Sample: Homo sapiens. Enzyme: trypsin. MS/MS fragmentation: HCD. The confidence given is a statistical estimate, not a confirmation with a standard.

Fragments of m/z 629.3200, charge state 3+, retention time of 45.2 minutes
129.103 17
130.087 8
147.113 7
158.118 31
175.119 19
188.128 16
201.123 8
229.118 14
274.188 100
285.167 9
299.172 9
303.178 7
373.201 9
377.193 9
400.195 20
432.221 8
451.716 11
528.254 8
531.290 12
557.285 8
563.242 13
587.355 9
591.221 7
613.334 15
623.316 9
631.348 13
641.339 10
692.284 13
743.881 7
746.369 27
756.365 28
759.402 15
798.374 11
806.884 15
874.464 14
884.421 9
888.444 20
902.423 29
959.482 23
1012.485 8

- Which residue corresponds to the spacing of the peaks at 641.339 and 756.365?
  Gap of 115.026 observed, consistent with residue mass 115.027 for aspartate (D).

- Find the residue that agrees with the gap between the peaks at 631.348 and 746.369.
  Subtraction gives 115.021, which matches the residue mass of aspartate (D) (115.027).

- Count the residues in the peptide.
  Length: 16 residues.

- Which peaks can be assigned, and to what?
  175.119 -> y1 +R | 274.188 -> y2 +V | 631.348 -> y5 +ELD | 746.369 -> y6 +D | 874.464 -> y7 +K | 743.881 -> y13++ | 285.167 -> b2 +QR | 400.195 -> b3 +N[Deamidated] | 528.254 -> b5 +GA | 641.339 -> b6 +L | 756.365 -> b7 +D | 884.421 -> b8 +Q | 1012.485 -> b9 +Q | 806.884 -> b14++ | 613.334 -> y5-H2O | 557.285 -> y9-NH3++ | 798.374 -> b14-NH3++ | 201.123 -> int. LD-CO | 229.118 -> int. LD

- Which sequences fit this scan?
  QRN[Deamidated]GALDQQKDELDVR [90%]

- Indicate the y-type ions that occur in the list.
  y1, y2, y5, y6, y7 and y13.